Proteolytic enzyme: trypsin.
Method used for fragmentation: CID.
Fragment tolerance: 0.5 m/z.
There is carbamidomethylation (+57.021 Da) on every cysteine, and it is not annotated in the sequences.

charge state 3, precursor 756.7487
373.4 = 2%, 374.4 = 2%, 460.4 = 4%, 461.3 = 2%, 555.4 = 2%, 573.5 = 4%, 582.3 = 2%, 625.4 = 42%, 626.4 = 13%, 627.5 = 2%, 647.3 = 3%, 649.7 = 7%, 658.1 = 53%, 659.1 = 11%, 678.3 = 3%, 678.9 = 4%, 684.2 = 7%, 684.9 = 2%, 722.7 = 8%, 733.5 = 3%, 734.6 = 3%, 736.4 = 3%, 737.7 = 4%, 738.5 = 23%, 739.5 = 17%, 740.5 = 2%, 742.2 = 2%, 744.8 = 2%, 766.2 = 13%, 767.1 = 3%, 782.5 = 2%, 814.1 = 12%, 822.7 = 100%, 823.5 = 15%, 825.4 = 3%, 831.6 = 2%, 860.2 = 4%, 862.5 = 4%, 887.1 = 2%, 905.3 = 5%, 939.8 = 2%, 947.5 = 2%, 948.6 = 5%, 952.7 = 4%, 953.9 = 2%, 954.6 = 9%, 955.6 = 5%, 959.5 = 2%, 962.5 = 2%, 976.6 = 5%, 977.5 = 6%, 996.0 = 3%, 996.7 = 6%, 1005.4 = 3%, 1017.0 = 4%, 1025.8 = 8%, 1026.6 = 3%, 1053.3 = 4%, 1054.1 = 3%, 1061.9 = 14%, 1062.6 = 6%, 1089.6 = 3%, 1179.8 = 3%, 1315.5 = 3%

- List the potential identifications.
  1. FAPPLVISEPQLNECISIIK: very strong

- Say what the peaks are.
  373.4 (y3) | 460.4 (y4) | 461.3 (y4 isotope) | 573.5 (y5) | 625.4 (b6) | 626.4 (b6 isotope) | 658.1 (y11²⁺) | 722.7 (y12²⁺) | 733.5 (y6) | 738.5 (b7) | 766.2 (y13²⁺) | 822.7 (y14²⁺) | 862.5 (y7) | 948.6 (b17²⁺) | 954.6 (b9) | 955.6 (b9 isotope) | 976.6 (y8) | 1025.8 (y18²⁺) | 1061.9 (b19²⁺) | 1089.6 (y9) | 1179.8 (b11)